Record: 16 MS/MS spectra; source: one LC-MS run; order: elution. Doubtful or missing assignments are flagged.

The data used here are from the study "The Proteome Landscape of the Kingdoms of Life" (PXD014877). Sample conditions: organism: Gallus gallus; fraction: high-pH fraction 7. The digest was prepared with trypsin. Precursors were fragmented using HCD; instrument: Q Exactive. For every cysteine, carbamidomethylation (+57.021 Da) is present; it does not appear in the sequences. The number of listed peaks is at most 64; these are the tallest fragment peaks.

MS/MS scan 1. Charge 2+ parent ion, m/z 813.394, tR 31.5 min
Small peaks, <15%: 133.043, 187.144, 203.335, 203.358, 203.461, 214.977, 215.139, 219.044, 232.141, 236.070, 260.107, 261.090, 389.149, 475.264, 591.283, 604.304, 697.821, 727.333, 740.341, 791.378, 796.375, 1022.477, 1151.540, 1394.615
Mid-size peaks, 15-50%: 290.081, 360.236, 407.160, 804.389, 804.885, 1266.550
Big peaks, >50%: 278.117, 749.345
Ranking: {"TITEYREEEDGRK": 0.95}
Theoretical neutral mass: 1624.7693 Da
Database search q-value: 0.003
Taxon: Gallus gallus
Assigned peaks: 187.144 a2, 215.139 b2, 360.236 y3, 475.264 y4, 591.283 y9++, 604.304 y5, 697.821 y11-NH3++, 740.341 b12++, 804.389 p-H2O++, 804.885 p-NH3++, 1022.477 b8, 1266.550 b10, 1394.615 y11-NH3

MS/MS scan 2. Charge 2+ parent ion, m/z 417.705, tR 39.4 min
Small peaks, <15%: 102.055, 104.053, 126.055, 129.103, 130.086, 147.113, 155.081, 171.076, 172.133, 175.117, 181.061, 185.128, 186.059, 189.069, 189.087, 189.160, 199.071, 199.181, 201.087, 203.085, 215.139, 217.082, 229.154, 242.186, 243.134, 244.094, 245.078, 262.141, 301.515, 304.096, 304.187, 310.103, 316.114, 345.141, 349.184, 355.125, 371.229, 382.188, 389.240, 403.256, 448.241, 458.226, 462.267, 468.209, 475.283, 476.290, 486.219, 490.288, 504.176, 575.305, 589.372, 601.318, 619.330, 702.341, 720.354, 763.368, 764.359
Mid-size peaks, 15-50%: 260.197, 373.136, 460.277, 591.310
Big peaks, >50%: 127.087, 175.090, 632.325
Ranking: {"AMGDAEIK": 0.98}
Theoretical neutral mass: 833.3953 Da
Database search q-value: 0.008
Assigned peaks: 102.055 imm. E, 104.053 imm. M, 129.103 y1-H2O, 130.086 y1-NH3, 147.113 y1, 175.090 a2, 189.069 internal MG, 201.087 internal AE, 203.085 b2, 215.139 internal EI-CO, 242.186 y2-H2O, 243.134 internal EI, 244.094 internal GDA, 260.197 y2, 304.096 internal MGD, 316.114 internal DAE, 371.229 y3-H2O, 373.136 internal GDAE, 382.188 y7++, 389.240 y3, 460.277 y4, 575.305 y5, 632.325 y6, 763.368 y7

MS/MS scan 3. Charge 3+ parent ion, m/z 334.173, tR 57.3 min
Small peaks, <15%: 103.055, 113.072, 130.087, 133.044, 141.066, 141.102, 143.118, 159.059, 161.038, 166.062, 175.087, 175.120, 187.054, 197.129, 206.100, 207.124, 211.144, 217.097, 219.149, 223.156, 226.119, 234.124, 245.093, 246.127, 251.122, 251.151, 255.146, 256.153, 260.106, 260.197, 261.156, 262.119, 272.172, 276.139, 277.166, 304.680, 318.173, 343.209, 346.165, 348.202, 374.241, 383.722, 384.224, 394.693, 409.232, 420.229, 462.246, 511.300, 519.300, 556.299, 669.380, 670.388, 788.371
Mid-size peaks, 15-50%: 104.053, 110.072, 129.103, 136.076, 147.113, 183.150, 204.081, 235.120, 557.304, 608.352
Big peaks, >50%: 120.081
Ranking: {"MFNPHLNK": 0.90}
Theoretical neutral mass: 999.4960 Da
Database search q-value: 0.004
Assigned peaks: 104.053 imm. M, 110.072 imm. H, 120.081 imm. F, 129.103 y1-H2O, 130.087 y1-NH3, 147.113 y1, 251.122 a2, 256.153 y4++, 261.156 y2, 304.680 y5++, 348.202 internal PHL, 374.241 y3, 462.246 internal NPHL, 511.300 y4, 608.352 y5

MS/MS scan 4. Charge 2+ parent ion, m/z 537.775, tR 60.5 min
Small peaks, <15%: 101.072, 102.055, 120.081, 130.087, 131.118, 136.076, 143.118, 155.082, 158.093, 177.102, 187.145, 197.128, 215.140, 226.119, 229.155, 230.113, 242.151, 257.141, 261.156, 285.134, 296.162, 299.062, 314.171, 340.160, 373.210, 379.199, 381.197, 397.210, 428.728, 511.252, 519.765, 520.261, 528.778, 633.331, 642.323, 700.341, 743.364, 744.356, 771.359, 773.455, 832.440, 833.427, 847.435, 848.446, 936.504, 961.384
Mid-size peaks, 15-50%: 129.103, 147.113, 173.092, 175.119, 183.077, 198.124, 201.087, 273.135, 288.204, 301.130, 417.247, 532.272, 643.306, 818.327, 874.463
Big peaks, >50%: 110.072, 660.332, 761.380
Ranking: {"EALTQDELR": 0.98}
Theoretical neutral mass: 1073.5353 Da
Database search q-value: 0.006
Assigned peaks: 101.072 imm. Q, 102.055 a1, 158.093 y1-NH3, 173.092 a2, 175.119 y1, 183.077 b2-H2O, 187.145 internal LT-CO, 197.128 internal LT-H2O, 201.087 b2, 215.140 internal LT, 230.113 internal TQ, 288.204 y2, 296.162 b3-H2O, 314.171 b3, 381.197 y6++, 397.210 b4-H2O, 417.247 y3, 428.728 y7-H2O++, 532.272 y4, 642.323 y5-H2O, 643.306 y5-NH3, 660.332 y5, 743.364 y6-H2O, 744.356 y6-NH3, 761.380 y6, 874.463 y7

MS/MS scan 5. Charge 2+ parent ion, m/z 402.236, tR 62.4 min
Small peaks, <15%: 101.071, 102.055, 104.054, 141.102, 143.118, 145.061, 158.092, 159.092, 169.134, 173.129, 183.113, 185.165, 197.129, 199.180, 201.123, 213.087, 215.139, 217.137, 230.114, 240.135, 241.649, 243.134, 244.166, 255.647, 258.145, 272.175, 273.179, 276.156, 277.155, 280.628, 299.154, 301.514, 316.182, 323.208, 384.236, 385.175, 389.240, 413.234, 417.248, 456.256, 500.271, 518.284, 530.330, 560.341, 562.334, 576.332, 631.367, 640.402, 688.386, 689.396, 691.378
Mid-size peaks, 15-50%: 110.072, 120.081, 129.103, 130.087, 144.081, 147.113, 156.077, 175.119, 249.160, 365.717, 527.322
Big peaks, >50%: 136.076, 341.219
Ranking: {"YLSVPPK": 0.85}
Theoretical neutral mass: 802.4589 Da
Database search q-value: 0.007
Taxon: Gallus gallus
Assigned peaks: 129.103 y1-H2O, 130.087 y1-NH3, 136.076 imm. Y, 147.113 y1, 244.166 y2, 249.160 a2, 255.647 y5-NH3++, 277.155 b2, 323.208 y3-H2O, 341.219 y3, 527.322 y5, 640.402 y6

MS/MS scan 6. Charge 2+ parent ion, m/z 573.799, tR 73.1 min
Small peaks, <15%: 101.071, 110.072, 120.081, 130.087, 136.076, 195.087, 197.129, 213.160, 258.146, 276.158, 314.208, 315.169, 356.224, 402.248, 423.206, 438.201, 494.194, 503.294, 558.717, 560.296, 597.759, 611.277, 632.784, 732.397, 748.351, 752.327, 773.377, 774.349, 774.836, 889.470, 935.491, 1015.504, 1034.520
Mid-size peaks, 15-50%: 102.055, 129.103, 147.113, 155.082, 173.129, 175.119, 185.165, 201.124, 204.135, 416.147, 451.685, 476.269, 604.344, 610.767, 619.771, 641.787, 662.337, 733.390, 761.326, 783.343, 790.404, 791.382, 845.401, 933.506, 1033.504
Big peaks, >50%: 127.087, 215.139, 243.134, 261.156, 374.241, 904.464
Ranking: {"LELEGETVEK": 0.98}
Theoretical neutral mass: 1145.5816 Da
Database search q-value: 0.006
Taxon: Gallus gallus
Assigned peaks: 102.055 imm. E, 129.103 y1-H2O, 130.087 y1-NH3, 147.113 y1, 215.139 a2, 243.134 b2, 258.146 y2-H2O, 276.158 y2, 356.224 b3, 476.269 y4, 662.337 y6, 773.377 y7-H2O, 774.349 y7-NH3, 791.382 y7, 904.464 y8, 1015.504 y9-H2O, 1033.504 y9

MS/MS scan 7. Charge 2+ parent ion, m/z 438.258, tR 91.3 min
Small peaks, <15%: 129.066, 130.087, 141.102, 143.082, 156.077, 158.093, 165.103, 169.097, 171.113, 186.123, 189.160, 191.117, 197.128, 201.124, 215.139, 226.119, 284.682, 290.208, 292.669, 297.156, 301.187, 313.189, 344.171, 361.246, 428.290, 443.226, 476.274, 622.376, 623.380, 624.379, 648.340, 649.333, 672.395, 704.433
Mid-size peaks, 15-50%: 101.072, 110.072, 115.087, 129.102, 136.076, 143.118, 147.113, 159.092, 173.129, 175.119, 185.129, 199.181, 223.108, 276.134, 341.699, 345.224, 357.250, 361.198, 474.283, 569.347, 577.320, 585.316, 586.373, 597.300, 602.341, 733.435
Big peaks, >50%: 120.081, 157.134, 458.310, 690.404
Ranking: {"AAFQIAVR": 0.95}
Theoretical neutral mass: 874.5025 Da
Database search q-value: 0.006
Taxon: Gallus gallus
Assigned peaks: 101.072 imm. Q, 115.087 a2, 120.081 imm. F, 143.082 b2, 158.093 y1-NH3, 175.119 y1, 313.189 internal QIA, 345.224 y3, 458.310 y4, 569.347 y5-NH3, 586.373 y5, 602.341 b6, 733.435 y6

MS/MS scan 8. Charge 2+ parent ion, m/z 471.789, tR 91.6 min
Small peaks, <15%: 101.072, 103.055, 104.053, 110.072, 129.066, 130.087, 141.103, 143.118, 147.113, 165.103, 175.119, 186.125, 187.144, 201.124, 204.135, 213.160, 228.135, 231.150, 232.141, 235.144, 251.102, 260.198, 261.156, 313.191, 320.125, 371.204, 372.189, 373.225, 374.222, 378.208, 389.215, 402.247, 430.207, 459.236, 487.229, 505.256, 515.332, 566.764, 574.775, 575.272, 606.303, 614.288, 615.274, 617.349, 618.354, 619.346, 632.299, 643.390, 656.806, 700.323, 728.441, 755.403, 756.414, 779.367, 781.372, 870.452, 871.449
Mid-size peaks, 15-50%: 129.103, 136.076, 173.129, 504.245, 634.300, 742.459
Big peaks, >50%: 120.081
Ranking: no peptide assigned
Part of the spectrum fits: KWDGFFQDQGGK/3 at m/z 471.56, with 147.113 y1, 204.135 y2, 261.156 y3, 389.215 y4, 430.207 b3, 487.229 b4, 504.245 y5, 632.299 y6, 634.300 b5, 779.367 y7, 781.372 b6

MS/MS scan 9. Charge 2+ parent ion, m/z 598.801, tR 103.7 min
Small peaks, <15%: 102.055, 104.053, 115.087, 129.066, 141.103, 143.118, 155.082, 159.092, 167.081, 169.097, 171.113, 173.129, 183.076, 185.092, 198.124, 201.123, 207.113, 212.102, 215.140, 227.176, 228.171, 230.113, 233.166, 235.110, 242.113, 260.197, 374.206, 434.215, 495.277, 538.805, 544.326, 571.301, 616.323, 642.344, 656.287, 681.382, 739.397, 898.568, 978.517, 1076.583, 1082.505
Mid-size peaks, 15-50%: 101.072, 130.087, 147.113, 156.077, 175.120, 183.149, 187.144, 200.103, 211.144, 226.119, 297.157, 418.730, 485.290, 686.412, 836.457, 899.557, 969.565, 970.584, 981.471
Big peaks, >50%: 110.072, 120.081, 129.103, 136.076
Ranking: no confident match

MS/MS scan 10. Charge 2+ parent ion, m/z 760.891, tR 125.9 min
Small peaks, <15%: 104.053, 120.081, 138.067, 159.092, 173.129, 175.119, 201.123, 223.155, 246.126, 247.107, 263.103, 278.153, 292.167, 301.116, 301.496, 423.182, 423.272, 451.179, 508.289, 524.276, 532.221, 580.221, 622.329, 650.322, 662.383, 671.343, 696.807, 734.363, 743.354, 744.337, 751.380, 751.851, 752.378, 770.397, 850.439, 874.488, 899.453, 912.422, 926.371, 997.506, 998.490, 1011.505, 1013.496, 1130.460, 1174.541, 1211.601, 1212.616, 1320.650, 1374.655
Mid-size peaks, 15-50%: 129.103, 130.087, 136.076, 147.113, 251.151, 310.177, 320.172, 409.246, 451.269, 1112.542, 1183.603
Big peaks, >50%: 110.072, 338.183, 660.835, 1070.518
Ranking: no reliable match

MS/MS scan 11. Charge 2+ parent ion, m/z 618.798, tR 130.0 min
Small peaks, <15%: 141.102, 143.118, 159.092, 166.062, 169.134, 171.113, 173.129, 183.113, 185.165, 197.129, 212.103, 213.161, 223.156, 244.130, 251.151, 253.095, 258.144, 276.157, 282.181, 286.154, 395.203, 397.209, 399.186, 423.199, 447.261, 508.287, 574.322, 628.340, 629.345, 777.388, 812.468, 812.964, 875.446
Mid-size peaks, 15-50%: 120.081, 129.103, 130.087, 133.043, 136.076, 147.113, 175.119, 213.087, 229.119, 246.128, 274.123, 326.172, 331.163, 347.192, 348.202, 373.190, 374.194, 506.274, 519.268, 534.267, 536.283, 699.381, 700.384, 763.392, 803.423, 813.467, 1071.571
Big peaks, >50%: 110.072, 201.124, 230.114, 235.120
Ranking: no peptide assigned

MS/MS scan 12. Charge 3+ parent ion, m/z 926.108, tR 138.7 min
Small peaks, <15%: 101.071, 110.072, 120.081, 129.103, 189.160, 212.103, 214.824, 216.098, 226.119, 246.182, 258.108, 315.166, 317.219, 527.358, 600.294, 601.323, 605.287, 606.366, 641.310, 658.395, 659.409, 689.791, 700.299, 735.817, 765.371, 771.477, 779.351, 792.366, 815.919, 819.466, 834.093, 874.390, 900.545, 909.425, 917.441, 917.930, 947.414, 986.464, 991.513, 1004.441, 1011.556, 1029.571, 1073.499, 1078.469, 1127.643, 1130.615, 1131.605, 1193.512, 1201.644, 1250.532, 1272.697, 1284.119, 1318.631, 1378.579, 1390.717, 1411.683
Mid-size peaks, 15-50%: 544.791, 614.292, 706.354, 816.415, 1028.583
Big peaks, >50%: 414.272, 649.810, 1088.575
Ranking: unknown

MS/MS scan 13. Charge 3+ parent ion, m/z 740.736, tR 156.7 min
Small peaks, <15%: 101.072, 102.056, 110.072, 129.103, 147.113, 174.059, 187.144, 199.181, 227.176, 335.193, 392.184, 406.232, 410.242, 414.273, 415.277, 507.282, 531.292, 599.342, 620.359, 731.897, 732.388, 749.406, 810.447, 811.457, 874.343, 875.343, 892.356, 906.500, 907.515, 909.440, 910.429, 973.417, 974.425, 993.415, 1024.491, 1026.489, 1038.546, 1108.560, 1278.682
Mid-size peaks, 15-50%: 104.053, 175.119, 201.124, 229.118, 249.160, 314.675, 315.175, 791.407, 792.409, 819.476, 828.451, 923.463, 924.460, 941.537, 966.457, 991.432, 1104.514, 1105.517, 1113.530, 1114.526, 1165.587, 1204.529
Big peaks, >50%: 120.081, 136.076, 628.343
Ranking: no peptide assigned

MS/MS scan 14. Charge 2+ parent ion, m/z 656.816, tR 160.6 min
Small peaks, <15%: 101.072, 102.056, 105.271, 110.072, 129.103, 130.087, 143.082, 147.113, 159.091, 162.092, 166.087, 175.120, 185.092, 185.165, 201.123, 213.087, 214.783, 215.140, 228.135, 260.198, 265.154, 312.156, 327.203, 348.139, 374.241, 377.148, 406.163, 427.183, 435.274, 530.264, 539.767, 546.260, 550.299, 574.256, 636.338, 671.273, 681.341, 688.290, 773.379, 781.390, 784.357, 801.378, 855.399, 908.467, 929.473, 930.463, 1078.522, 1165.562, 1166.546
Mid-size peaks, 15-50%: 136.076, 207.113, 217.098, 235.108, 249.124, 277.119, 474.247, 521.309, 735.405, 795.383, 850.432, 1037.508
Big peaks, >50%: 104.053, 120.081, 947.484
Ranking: {"FEQLNMDLFR": 0.90}
Theoretical neutral mass: 1311.6282 Da
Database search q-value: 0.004
Taxon: Triticum aestivum
Assigned peaks: 101.072 imm. Q, 102.056 imm. E, 104.053 imm. M, 120.081 imm. F, 175.120 y1, 249.124 a2, 277.119 b2, 435.274 y3, 550.299 y4, 681.341 y5, 795.383 y6, 908.467 y7, 1165.562 y9

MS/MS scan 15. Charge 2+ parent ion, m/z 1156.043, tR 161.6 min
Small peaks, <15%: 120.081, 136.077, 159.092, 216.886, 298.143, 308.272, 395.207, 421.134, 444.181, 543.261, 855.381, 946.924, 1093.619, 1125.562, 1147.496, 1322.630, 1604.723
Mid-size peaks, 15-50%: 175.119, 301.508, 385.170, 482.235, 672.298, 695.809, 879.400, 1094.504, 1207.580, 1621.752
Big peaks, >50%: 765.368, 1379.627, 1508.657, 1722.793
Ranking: {"EVSSWTLEGDINTNPWSGYR": 0.90}
Theoretical neutral mass: 2310.0553 Da
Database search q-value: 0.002
Taxon: Gallus gallus
Assigned peaks: 136.077 imm. Y, 159.092 imm. W, 175.119 y1, 298.143 b3-H2O, 385.170 b4-H2O, 395.207 y3, 482.235 y4, 672.298 b6-H2O, 765.368 y6, 879.400 y7, 1094.504 y9, 1207.580 y10, 1322.630 y11, 1379.627 y12, 1508.657 y13, 1604.723 y14-NH3, 1621.752 y14, 1722.793 y15

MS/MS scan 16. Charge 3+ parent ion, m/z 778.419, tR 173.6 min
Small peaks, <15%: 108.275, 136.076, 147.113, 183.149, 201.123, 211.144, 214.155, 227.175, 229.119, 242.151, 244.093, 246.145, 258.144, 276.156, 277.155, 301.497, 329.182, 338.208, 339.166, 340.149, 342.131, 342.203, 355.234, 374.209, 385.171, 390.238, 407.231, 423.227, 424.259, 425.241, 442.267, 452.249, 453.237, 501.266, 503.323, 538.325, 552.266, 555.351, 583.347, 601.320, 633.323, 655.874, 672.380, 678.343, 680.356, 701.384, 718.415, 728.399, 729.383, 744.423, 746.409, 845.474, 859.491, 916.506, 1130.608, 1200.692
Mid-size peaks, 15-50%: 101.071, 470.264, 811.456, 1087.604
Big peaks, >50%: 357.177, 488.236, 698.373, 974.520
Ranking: none found
Part of the spectrum fits: LDQLIYIPLPDEK/2 at m/z 778.93, with 147.113 y1, 229.119 b2, 276.156 y2, 357.177 b3, 470.264 b4, 488.236 y4, 583.347 b5, 601.320 y5, 698.373 y6, 746.409 b6, 811.456 y7, 859.491 b7, 974.520 y8, 1087.604 y9, 1200.692 y10